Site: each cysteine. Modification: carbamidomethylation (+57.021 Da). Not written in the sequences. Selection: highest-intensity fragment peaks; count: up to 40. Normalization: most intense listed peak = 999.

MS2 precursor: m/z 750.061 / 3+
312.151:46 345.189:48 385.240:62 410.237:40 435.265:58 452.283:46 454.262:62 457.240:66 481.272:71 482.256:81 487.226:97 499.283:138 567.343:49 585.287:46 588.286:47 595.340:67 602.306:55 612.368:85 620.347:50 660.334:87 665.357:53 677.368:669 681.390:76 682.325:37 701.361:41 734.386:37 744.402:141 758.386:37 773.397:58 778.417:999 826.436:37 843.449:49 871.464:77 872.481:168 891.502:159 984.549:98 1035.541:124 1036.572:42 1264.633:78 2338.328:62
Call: LGITNLCVIGGDGSLTGANLFR
P(correct): 0.99
Runners-up: n/a
PTMs: only the fixed ones
Chemical formula: C97H162N28O31S
Intensity explained: 69%
Cleavages seen: 11 of 21
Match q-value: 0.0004
Species: Mus musculus
Precursor neutral mass: 2247.161 Da
Stretches of unproven order: L1-T4, C7-V8, G10-D12, G13-S14, A18-N19, L20-R22
Assignments: b4 385.240, y3 435.265, b5-H2O 481.272, b5-NH3 482.256, internal NLCV 487.226, b5 499.283, b6-NH3 595.340, b6 612.368, y5 620.347, y6-NH3 660.334, y6 677.368, y7 778.417, b8 871.464, y8 891.502, b9 984.549, y10 1035.541, y13 1264.633

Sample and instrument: The sample comes from Mus musculus. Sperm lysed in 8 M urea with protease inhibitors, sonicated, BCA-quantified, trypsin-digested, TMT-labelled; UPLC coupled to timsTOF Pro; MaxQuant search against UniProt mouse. Experimental condition: material: sperm from caudal epididymis; time: 8 weeks old; multiplexed genotypes: Tmem232 knockout and wild type. The digest was prepared with trypsin. The data come from timsTOF Pro. Fragment peaks have been charge-reduced to 1+ wherever their charge could be determined.